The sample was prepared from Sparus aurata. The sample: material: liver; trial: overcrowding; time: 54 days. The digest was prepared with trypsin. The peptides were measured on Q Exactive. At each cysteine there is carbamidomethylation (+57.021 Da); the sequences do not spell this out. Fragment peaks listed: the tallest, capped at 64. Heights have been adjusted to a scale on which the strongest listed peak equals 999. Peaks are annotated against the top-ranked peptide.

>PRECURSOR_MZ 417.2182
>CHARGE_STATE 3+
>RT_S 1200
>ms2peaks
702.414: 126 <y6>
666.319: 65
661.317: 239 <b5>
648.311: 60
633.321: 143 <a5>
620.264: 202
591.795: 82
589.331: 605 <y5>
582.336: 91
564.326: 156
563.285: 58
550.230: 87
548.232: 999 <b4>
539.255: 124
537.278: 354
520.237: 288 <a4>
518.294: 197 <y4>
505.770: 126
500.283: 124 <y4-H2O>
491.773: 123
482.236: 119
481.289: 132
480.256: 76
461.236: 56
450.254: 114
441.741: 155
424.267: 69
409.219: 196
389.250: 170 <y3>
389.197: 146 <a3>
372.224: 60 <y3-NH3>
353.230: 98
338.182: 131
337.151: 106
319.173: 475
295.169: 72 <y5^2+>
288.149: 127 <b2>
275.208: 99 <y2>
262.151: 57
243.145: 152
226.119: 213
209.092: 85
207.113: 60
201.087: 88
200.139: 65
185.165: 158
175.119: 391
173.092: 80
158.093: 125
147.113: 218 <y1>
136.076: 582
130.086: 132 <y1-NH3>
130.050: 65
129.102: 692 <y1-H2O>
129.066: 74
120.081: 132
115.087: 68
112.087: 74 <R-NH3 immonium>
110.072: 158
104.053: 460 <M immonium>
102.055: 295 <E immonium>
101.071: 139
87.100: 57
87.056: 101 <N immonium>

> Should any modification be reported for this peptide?
The answer is no.

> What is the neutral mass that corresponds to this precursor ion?
Taking the proton mass 1.00728 off the m/z and then multiplying by 3 gives 1248.633 Da.

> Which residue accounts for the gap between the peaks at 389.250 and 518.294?
Delta = 129.044; match: glutamate (E) (residue mass 129.043).

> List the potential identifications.
RMEMLAENKK, probability 0.99

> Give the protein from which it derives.
Cytochrome P450, family 2, subfamily X, polypeptide 9 (LOC115586055, A0A671VMC7), residues 298 to 307.

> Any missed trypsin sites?
Number missed: 2, directly after R1 and K9.

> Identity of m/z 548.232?
At m/z 548.232 the ion is b4, which denotes the first 4 residues (RMEM), charge 1+.

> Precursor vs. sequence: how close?
Expected m/z 417.2179; deviation +0.7 ppm.